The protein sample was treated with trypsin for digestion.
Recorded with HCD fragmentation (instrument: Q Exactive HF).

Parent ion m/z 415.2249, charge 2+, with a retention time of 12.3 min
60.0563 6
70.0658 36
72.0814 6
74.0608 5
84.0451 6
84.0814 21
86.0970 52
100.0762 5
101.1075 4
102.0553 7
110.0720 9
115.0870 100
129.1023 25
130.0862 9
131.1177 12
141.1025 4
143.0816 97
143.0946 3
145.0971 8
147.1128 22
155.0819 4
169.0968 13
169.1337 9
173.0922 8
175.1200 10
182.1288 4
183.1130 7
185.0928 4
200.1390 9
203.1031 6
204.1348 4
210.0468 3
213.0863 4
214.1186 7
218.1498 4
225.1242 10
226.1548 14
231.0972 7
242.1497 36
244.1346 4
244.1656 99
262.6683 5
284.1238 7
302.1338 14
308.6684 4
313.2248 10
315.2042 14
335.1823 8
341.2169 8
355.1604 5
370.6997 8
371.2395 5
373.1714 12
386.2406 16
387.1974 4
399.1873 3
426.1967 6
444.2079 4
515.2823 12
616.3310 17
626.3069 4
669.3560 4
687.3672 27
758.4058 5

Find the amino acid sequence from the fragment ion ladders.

The precursor ion (m/z 415.2249, charge 2+) has a neutral mass of 828.435 Da.

y ladder, starting at 19.018 for water plus a proton, read from the C-terminus:
y1 147.1128: +128.0950 = K
y2 244.1656: +97.0528 = P
y3 315.2042: +71.0386 = A
y4 386.2406: +71.0364 = A
y5 515.2823: +129.0417 = E
y6 616.3310: +101.0487 = T
y7 687.3672: +71.0362 = A
y8 758.4058: +71.0386 = A
How far from the last y ion to MH+? 71.04 = A

The b series goes from the N-terminus, and its starting value is a proton (1.007):
b2 143.0816: +142.0743 = a mass that would fit A + A
b3 214.1186: +71.0370 = A
b5 444.2079: +230.0893 = a gap consistent with E + T, or M + V

AAATEAAPK, calculated mass 828.434 Da, is the peptide that was matched.

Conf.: confident, 99%
Marked peaks:
- 70.07: P immonium
- 74.06: T immonium
- 84.05: E-H2O immonium
- 84.08: K-NH3 immonium
- 101.11: K immonium
- 102.06: E immonium
- 115.09: a2
- 129.10: y1-H2O
- 130.09: y1-NH3
- 141.10: internal AP-CO
- 143.08: b2
- 145.10: internal AT-CO
- 147.11: y1
- 155.08: internal AT-H2O
- 169.10: internal AP
- 173.09: internal AT
- 203.10: internal TE-CO
- 213.09: internal TE-H2O
- 214.12: b3
- 226.15: y2-H2O
- 231.10: internal TE
- 244.17: y2
- 284.12: internal ATE-H2O
- 302.13: internal ATE
- 308.67: y6++
- 315.20: y3
- 335.18: y7-H2O++
- 370.70: y8-H2O++
- 373.17: internal AATE
- 386.24: y4
- 426.20: b5-H2O
- 444.21: b5
- 515.28: y5
- 616.33: y6
- 669.36: y7-H2O
- 687.37: y7
- 758.41: y8